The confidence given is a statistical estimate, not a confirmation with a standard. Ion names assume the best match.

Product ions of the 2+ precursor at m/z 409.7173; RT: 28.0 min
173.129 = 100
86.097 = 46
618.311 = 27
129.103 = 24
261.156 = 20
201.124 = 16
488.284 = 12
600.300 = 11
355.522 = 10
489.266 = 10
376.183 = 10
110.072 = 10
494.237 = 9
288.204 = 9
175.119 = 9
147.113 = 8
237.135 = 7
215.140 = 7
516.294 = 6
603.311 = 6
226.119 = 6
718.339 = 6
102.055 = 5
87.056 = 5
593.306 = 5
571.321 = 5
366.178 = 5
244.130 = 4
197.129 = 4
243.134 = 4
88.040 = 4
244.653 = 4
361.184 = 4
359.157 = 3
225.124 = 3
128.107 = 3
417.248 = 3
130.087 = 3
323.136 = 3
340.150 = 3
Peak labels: 147.113 y1 +K, 261.156 y2 +N, 376.183 y3 +D, 489.266 y4 +L, 618.311 y5 +E, 201.124 b2 +SL, 129.103 y1-H2O, 130.087 y1-NH3, 244.130 y2-NH3, 359.157 y3-NH3, 600.300 y5-H2O, 173.129 a2, 215.140 LE-CO internal, 225.124 LE-H2O internal, 243.134 LE internal, 86.097 immonium L/I, 87.056 immonium N, 88.040 immonium D, 102.055 immonium E
Candidate: SLELDNK
Confidence in the match: near certain, 99%
Alternatives: n/a
Mass error: +2.3 ppm
Explained intensity: 71%
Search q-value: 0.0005
Protein match: Eukaryotic translation elongation factor 1 delta a (Guanine nucleotide exchange protein) isoform X1 (eef1da, A0A8M6Z1P2)
Neutral mass: 817.420 Da
Probable second peptide in the scan: VHEQVM(ox)AEIR/3 at m/z 409.88, with 175.119 y1, 237.135 b2, 288.204 y2, 366.178 b3, 417.248 y3, 488.284 y4, 494.237 b4, 593.306 b5

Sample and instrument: Source species: Danio rerio. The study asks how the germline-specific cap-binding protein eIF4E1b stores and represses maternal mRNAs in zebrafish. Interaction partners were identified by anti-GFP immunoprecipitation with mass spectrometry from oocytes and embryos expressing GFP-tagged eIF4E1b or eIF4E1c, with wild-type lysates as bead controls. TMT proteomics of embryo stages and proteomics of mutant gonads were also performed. Protein cleavage by trypsin. Peptide fragmentation: HCD.